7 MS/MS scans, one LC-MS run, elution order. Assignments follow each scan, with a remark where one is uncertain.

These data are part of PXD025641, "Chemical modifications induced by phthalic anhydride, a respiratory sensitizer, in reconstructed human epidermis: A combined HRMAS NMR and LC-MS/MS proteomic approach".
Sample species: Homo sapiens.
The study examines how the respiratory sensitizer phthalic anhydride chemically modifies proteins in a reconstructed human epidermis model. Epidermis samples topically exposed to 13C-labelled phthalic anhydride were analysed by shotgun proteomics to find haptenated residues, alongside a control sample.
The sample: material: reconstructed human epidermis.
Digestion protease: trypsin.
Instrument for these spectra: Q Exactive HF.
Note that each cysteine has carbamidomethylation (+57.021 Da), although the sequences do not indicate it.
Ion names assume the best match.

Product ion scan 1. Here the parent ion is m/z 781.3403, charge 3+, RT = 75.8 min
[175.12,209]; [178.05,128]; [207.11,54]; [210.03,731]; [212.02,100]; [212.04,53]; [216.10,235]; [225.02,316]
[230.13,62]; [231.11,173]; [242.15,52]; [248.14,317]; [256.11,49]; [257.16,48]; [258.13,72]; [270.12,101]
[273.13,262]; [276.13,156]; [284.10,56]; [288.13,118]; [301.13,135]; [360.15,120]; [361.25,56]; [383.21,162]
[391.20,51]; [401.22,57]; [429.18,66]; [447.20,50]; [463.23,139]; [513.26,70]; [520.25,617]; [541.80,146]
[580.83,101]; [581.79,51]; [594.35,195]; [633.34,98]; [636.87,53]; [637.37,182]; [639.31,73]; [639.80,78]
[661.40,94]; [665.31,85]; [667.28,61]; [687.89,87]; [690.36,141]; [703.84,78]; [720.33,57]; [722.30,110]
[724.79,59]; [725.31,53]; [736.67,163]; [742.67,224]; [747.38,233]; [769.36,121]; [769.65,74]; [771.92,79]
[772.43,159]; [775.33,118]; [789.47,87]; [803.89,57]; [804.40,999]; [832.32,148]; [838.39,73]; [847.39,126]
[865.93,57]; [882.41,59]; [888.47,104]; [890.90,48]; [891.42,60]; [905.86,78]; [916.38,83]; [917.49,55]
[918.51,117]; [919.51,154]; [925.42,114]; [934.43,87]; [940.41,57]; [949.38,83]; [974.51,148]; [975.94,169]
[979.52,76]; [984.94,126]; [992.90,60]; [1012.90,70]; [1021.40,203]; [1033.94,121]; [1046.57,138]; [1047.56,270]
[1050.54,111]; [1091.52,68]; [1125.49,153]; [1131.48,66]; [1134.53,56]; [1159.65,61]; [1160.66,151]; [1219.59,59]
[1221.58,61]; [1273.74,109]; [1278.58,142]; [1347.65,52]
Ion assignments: y1 = 175.12 | y5 = 463.23 | y6 = 520.25 | y7 = 633.34 | y8 = 690.36 | y9 = 747.38 | y10 = 804.40 | y11 = 917.49 | y12 = 974.51 | y13 = 1134.53 | y14 = 1221.58 | y15 = 1278.58 | y15 2+ = 639.80 | y16 2+ = 703.84 | y17 2+ = 769.36 | y22 2+ = 1033.94 | b2 = 276.13 | b19 2+ = 940.41 | y18-H3PO4 2+ = 803.89 | y19-H3PO4 2+ = 847.39 | y20-H3PO4 2+ = 890.90 | y21-H3PO4 2+ = 934.43 | y22-H3PO4 2+ = 984.94 | b2-H2O = 258.13 | b3-NH3 = 360.15 | b4-NH3 = 447.20 | b19-H3PO4 2+ = 891.42 | a2 = 248.14 | precursor-H2O 3+ = 775.33
Call: QFTSSSS(ph)MKGSCGIGGGIGGGSSR
How sure: uncertain, 60%
Other candidates: QFTSSS(ph)SMKGSCGIGGGIGGGSSR (outside chance, 25%)
The peaks do not settle the modification site.

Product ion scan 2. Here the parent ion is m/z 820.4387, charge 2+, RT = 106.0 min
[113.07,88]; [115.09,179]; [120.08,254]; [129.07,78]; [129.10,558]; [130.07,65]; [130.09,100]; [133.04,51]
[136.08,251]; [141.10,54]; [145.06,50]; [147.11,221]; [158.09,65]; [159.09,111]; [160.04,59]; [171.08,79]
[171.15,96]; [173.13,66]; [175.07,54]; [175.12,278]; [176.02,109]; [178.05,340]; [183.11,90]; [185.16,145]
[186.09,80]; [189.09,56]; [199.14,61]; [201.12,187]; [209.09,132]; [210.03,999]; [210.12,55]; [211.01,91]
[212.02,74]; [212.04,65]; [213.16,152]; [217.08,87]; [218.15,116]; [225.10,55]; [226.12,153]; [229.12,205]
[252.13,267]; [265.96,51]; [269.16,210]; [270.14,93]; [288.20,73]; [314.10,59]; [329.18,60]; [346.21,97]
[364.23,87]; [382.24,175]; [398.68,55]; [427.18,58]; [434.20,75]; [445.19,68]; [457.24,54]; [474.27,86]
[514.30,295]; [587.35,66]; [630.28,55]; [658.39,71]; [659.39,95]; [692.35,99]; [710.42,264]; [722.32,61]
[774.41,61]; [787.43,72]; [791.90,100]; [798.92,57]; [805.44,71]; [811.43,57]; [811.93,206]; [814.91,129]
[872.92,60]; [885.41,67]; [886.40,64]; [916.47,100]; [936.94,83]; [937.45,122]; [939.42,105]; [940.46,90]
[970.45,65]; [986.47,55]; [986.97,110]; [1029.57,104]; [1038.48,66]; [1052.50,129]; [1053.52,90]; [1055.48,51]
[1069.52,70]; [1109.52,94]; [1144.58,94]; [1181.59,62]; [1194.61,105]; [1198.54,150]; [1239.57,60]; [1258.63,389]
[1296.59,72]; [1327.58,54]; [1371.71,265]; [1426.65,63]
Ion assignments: y1 = 147.11 | y2 = 218.15 | y3 = 346.21 | y4 = 474.27 | y5 = 587.35 | y6 = 658.39 | y7 = 787.43 | y8 = 916.47 | y10 = 1144.58 | y11 = 1258.63 | y12 = 1371.71 | b2 = 269.16 | b3 = 382.24 | b9 = 1053.52 | y1-H2O = 129.10 | y1-NH3 = 130.09 | y2-NH3 = 201.12 | y3-NH3 = 329.18 | y4-NH3 = 457.24 | b2-NH3 = 252.13 | b3-H2O = 364.23 | a1 = 113.07 | precursor-H2O 2+ = 811.43 | precursor-NH3 2+ = 811.93
Call: (+26)-NKLNDLEEALQQAK
How sure: probable, 90%

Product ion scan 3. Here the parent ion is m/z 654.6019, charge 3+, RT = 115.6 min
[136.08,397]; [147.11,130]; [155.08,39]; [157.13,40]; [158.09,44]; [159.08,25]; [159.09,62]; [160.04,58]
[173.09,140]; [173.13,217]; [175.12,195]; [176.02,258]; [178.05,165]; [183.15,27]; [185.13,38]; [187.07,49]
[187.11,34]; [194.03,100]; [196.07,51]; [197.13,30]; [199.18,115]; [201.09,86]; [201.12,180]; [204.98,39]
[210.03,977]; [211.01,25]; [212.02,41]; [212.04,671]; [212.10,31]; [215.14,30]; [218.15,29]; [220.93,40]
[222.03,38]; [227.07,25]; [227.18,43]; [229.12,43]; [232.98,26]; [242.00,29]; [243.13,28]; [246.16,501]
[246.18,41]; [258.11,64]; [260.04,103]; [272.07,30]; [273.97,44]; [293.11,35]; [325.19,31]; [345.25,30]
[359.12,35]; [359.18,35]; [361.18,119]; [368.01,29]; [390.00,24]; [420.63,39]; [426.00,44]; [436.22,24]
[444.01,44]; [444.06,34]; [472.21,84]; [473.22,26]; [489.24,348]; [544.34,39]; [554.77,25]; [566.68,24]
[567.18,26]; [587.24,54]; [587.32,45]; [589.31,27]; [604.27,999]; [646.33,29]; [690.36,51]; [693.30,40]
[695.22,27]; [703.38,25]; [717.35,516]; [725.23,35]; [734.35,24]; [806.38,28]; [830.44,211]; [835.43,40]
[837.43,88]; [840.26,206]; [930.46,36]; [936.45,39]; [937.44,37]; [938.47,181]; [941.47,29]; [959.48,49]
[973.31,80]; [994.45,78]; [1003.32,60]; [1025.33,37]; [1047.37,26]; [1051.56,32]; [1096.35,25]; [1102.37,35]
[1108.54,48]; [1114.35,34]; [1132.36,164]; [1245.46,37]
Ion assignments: y1 = 175.12 | y2 = 246.16 | y3 = 361.18 | y4 = 489.24 | y5 = 604.27 | y6 = 717.35 | y6 2+ = 359.18 | y7 = 830.44 | y8 = 959.48 | b2 = 201.09 | b8 = 840.26 | b9 = 1003.32 | b10 = 1132.36 | y1-NH3 = 158.09 | y4-NH3 = 472.21 | y5-NH3 = 587.24 | y8-H2O = 941.47 | b10-H2O = 1114.35 | a2 = 173.09 | int DA-CO = 159.08 | int DA = 187.07 | int SV = 187.11 | int LI-CO = 199.18 | int ID-CO = 201.12 | int EL-CO = 215.14 | int LI = 227.18 | int ID = 229.12 | int EL = 243.13 | int YE = 293.11 | int DQD = 359.12 | imm(Y) = 136.08
Call: AEDGSVIDYELIDQDAR + an iron(III) ion in place of three protons (+52.911 Da) (site open)
How sure: probable, 90%

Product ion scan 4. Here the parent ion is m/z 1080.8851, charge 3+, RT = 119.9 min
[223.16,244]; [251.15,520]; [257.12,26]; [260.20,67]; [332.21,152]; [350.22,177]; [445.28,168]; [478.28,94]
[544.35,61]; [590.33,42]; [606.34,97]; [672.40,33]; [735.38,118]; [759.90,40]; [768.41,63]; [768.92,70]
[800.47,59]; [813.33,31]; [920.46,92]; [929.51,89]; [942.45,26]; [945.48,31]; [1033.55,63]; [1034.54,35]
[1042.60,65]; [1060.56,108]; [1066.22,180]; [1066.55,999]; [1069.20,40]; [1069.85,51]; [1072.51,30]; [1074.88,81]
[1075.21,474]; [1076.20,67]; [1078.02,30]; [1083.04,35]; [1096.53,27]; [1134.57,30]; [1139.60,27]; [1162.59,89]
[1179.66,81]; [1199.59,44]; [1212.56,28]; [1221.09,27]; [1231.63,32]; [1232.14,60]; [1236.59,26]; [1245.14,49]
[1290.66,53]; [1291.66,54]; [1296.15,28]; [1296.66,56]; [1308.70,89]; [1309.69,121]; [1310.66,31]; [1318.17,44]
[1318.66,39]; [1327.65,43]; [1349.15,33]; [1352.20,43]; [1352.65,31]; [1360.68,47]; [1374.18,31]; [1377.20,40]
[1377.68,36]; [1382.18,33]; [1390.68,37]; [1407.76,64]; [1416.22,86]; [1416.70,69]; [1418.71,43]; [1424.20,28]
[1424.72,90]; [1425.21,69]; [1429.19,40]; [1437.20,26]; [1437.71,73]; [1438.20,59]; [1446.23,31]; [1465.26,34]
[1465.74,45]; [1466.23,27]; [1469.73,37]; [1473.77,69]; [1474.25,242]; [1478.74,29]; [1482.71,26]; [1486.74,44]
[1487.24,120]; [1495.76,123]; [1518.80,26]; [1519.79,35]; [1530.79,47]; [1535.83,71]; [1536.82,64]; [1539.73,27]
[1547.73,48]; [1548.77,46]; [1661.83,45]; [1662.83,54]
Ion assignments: y2 = 260.20 | y4 = 445.28 | y5 = 544.35 | y6 = 672.40 | y7 = 800.47 | y8 = 929.51 | y9 = 1042.60 | y10 = 1179.66 | y10 2+ = 590.33 | y11 = 1308.70 | y12 = 1407.76 | y13 = 1536.82 | y13 2+ = 768.92 | b2 = 251.15 | b3 = 350.22 | b4 = 478.28 | b5 = 606.34 | b6 = 735.38 | b8 = 920.46 | b9 = 1033.55 | b10 = 1162.59 | b11 = 1290.66 | b12 = 1418.71 | b13 = 1547.73 | y11-NH3 = 1291.66 | y13-H2O = 1518.80 | y13-NH3 = 1519.79 | y13-H2O 2+ = 759.90 | y24-NH3 2+ = 1437.20 | y25-NH3 2+ = 1486.74 | b3-H2O = 332.21 | a2 = 223.16 | precursor-NH3 3+ = 1074.88 | precursor-NH3 3+ M+1 = 1075.21 | y24-NH3 2+ M+1 = 1437.71 | y25-NH3 2+ M+1 = 1487.24
Call: HLVQQEGQLEQQERQ(deam)VEHLEQQVGQLK as its M+1 isotope
How sure: uncertain, 40%
Other candidates: HLVQQEGQLEQQERQVEHLEQQVGQLK as its M+2 isotope (outside chance, 25%); HLVQQEGQLEQQ(deam)ERQVEHLEQQVGQLK as its M+1 isotope (outside chance, 10%); HLVQQEGQLEQ(deam)QERQVEHLEQQVGQLK as its M+1 isotope (outside chance, 10%)
The 1 Da shift has two readings: isotope or deamidation.

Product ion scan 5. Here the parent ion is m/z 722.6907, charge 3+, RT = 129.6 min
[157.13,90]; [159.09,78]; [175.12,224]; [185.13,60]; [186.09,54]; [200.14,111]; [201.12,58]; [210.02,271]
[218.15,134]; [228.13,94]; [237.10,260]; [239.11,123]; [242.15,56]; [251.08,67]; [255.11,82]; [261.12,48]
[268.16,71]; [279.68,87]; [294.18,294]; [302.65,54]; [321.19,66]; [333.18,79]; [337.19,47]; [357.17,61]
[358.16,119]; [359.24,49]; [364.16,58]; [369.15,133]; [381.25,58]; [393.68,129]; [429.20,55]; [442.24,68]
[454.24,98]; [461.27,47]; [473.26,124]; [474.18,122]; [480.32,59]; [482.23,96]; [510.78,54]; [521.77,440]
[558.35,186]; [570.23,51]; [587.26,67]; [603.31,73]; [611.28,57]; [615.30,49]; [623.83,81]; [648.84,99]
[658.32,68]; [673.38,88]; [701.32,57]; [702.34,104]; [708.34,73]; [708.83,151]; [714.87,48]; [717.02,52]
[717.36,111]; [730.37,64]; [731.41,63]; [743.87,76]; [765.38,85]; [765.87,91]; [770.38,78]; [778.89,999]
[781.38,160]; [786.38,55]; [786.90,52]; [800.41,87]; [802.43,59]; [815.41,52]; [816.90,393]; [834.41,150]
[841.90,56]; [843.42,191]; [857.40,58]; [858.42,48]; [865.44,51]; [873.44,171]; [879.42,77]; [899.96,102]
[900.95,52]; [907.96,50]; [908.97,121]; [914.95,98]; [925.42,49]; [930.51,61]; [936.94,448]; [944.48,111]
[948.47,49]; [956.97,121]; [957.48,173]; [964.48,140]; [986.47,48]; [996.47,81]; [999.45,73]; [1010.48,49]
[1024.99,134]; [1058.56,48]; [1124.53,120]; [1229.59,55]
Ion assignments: y2 = 294.18 | y7 = 865.44 | y9 = 1124.53 | b4 = 442.24 | b6 = 658.32 | b9 2+ = 521.77 | b12 2+ = 708.83 | b13 2+ = 765.38 | b15 2+ = 879.42 | b16 2+ = 936.94 | b17 2+ = 1010.48 | y10-H2O 2+ = 611.28 | precursor-NH3 3+ = 717.02 | precursor-NH3 3+ M+1 = 717.36 | b13 2+ M+1 = 765.87
Call: GRLDSELRN(deam)MQDLVEDFK
How sure: secure, 98%

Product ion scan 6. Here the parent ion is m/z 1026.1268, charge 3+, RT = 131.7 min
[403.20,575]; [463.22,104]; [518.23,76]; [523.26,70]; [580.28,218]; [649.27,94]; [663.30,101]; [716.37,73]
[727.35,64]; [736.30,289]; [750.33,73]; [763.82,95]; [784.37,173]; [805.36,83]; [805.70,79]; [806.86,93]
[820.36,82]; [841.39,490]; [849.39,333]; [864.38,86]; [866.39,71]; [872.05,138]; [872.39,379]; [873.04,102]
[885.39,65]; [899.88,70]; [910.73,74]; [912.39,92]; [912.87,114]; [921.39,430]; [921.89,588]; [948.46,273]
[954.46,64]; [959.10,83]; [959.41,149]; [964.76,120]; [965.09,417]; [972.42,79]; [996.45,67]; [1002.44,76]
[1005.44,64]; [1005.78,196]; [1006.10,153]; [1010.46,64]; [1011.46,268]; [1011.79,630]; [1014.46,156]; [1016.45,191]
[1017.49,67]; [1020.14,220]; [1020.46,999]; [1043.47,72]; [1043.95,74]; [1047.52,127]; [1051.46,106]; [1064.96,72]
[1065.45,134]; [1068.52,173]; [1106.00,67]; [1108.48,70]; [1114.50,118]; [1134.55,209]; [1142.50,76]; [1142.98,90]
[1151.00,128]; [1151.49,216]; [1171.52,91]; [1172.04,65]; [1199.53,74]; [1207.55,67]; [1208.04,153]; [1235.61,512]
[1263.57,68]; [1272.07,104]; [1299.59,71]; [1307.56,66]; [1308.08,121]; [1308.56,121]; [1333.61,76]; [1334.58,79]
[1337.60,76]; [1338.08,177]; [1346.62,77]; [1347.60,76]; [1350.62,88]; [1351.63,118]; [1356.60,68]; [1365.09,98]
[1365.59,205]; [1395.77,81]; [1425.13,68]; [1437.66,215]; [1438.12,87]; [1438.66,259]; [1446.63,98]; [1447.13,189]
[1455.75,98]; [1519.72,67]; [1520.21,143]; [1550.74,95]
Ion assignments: no ion series assigned
Call: no reliable match

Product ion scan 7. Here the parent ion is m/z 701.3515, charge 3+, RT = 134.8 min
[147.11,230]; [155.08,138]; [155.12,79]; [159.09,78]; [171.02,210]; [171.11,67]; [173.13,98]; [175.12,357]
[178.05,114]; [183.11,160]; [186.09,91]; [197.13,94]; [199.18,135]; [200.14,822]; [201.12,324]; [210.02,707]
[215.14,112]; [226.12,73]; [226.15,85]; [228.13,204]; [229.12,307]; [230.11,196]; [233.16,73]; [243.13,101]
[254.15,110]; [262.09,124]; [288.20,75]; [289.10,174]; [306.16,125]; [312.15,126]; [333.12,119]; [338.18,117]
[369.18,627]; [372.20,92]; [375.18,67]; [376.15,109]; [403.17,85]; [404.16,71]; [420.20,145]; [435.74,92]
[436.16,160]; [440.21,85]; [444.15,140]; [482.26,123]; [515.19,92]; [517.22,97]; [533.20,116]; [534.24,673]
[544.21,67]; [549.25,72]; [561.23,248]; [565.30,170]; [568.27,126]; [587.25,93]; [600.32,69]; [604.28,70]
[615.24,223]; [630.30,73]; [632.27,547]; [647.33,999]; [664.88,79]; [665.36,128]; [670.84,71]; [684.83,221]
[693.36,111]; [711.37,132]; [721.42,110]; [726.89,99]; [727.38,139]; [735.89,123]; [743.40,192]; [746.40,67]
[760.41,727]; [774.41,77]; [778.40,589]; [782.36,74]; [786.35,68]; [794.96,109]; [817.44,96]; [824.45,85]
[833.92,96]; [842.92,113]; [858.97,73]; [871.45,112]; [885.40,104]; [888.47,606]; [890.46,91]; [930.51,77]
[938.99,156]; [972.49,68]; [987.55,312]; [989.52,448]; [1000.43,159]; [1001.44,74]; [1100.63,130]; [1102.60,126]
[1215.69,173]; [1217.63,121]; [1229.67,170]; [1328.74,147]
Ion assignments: y1 = 175.12 | y2 = 306.16 | y3 = 420.20 | y4 = 534.24 | y5 = 647.33 | y6 = 760.41 | y7 = 888.47 | y8 = 989.52 | y9 = 1102.60 | y10 = 1217.63 | y13 2+ = 735.89 | b2 = 229.12 | b3 = 376.15 | b5 = 561.23 | b6 = 632.27 | b8 = 786.35 | y3-NH3 = 403.17 | y4-NH3 = 517.22 | y5-NH3 = 630.30 | y7-NH3 = 871.45 | y8-NH3 = 972.49 | y10-H2O 2+ = 600.32 | y13-H2O 2+ = 726.89 | b3-CH4SO = 312.15 | b5-NH3 = 544.21 | b6-CH4SO = 568.27 | b6-NH3 = 615.24 | a2 = 201.12 | a6 = 604.28 | int PG = 155.08 | int NA = 186.09 | int LT-H2O = 197.13 | int LN-CO = 200.14 | int LT = 215.14 | int APG = 226.12 | int LN = 228.13 | int TQ = 230.11 | int PGV = 254.15 | int M(ox)N = 262.09 | int M(ox)NA = 333.12 | int PGVD = 369.18 | int M(ox)NAA = 404.16 | int PGVDL = 482.26
Call: VEM(ox)NAAPGVDLTQLLNNMR
How sure: secure, 99%